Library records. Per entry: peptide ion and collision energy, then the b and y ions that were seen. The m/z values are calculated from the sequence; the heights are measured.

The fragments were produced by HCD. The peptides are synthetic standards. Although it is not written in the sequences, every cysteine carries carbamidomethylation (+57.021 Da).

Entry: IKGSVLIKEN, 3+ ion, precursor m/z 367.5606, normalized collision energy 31
Ion at 133.061, int. 7 "y1"
Ion at 242.186, int. 48 "b2"
Ion at 252.145, int. 4 "y4++"
Ion at 262.103, int. 18 "y2"
Ion at 299.208, int. 6 "b3"
Ion at 308.687, int. 2 "y5++"
Ion at 386.240, int. 11 "b4"
Ion at 390.198, int. 100 "y3"
Ion at 485.308, int. 39 "b5"
Ion at 494.295, int. 2 "y9++"
Ion at 503.282, int. 89 "y4"
Ion at 598.392, int. 9 "b6"
Ion at 616.366, int. 11 "y5"

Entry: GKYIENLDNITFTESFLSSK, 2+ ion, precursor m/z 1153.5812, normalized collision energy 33
Ion at 147.113, int. 14 "y1"
Ion at 186.124, int. 66 "b2"
Ion at 234.145, int. 30 "y2"
Ion at 321.177, int. 83 "y3"
Ion at 349.187, int. 76 "b3"
Ion at 434.261, int. 69 "y4"
Ion at 462.271, int. 43 "b4"
Ion at 581.329, int. 40 "y5"
Ion at 591.314, int. 32 "b5"
Ion at 668.361, int. 64 "y6"
Ion at 687.351, int. 5 "y12++"
Ion at 705.357, int. 17 "b6"
Ion at 797.404, int. 37 "y7"
Ion at 801.406, int. 16 "y14++"
Ion at 818.441, int. 20 "b7"
Ion at 898.452, int. 68 "y8"
Ion at 933.468, int. 19 "b8"
Ion at 1045.520, int. 55 "y9"
Ion at 1047.510, int. 13 "b9"
Ion at 1146.568, int. 100 "y10"
Ion at 1160.595, int. 22 "b10"
Ion at 1259.652, int. 19 "y11"
Ion at 1261.642, int. 12 "b11"
Ion at 1373.695, int. 30 "y12"
Ion at 1408.711, int. 6 "b12"
Ion at 1488.722, int. 40 "y13"
Ion at 1601.806, int. 13 "y14"
Ion at 1715.849, int. 4 "y15"

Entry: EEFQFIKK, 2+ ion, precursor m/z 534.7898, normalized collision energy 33
Ion at 147.113, int. 58 "y1"
Ion at 259.092, int. 39 "b2"
Ion at 275.208, int. 100 "y2"
Ion at 332.213, int. 4 "y5++"
Ion at 388.292, int. 33 "y3"
Ion at 405.747, int. 29 "y6++"
Ion at 470.269, int. 6 "y7++"
Ion at 534.219, int. 10 "b4"
Ion at 535.360, int. 85 "y4"
Ion at 663.419, int. 48 "y5"
Ion at 681.288, int. 6 "b5"
Ion at 810.487, int. 86 "y6"
Ion at 922.467, int. 7 "b7"
Ion at 939.530, int. 11 "y7"

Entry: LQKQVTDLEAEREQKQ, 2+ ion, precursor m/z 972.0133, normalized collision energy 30
Ion at 147.076, int. 4 "y1"
Ion at 242.150, int. 94 "b2"
Ion at 275.171, int. 25 "y2"
Ion at 370.245, int. 20 "b3"
Ion at 403.230, int. 9 "y3"
Ion at 498.303, int. 82 "b4"
Ion at 532.273, int. 6 "y4"
Ion at 597.372, int. 47 "b5"
Ion at 688.374, int. 25 "y5"
Ion at 698.420, int. 9 "b6"
Ion at 723.365, int. 3 "y12++"
Ion at 770.902, int. 3 "b13++"
Ion at 787.394, int. 14 "y13++"
Ion at 813.446, int. 22 "b7"
Ion at 817.416, int. 17 "y6"
Ion at 834.931, int. 12 "b14++"
Ion at 851.442, int. 100 "y14++"
Ion at 888.453, int. 48 "y7"
Ion at 898.979, int. 51 "b15++"
Ion at 915.471, int. 13 "y15++"
Ion at 926.531, int. 8 "b8"
Ion at 1017.496, int. 35 "y8"
Ion at 1055.573, int. 8 "b9"
Ion at 1126.610, int. 3 "b10"
Ion at 1130.580, int. 57 "y9"
Ion at 1245.607, int. 39 "y10"
Ion at 1255.653, int. 5 "b11"
Ion at 1346.655, int. 97 "y11"
Ion at 1445.723, int. 59 "y12"
Ion at 1540.797, int. 6 "b13"
Ion at 1573.782, int. 31 "y13"
Ion at 1668.855, int. 4 "b14"
Ion at 1701.877, int. 10 "y14"

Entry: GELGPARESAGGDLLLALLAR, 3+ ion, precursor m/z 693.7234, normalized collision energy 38
Ion at 175.119, int. 23 "y1"
Ion at 187.071, int. 24 "b2"
Ion at 246.156, int. 12 "y2"
Ion at 300.155, int. 7 "b3"
Ion at 357.177, int. 5 "b4"
Ion at 359.240, int. 20 "y3"
Ion at 472.324, int. 35 "y4"
Ion at 525.267, int. 1 "b6"
Ion at 541.765, int. 1 "b12++"
Ion at 543.361, int. 91 "y5"
Ion at 599.278, int. 8 "b13++"
Ion at 655.820, int. 4 "b14++"
Ion at 656.445, int. 100 "y6"
Ion at 681.368, int. 3 "b7"
Ion at 712.362, int. 2 "b15++"
Ion at 769.529, int. 40 "y7"
Ion at 810.410, int. 2 "b8"
Ion at 861.997, int. 19 "y17++"
Ion at 882.614, int. 9 "y8"
Ion at 890.507, int. 34 "y18++"
Ion at 897.442, int. 4 "b9"
Ion at 947.049, int. 16 "y19++"
Ion at 968.480, int. 5 "b10"
Ion at 997.640, int. 2 "y9"
Ion at 1025.501, int. 2 "b11"
Ion at 1054.662, int. 2 "y10"
Ion at 1082.522, int. 2 "b12"
Ion at 1111.683, int. 5 "y11"
Ion at 1182.720, int. 2 "y12"
Ion at 1197.549, int. 49 "b13"
Ion at 1269.753, int. 2 "y13"
Ion at 1310.634, int. 13 "b14"
Ion at 1398.795, int. 2 "y14"
Ion at 1423.718, int. 5 "b15"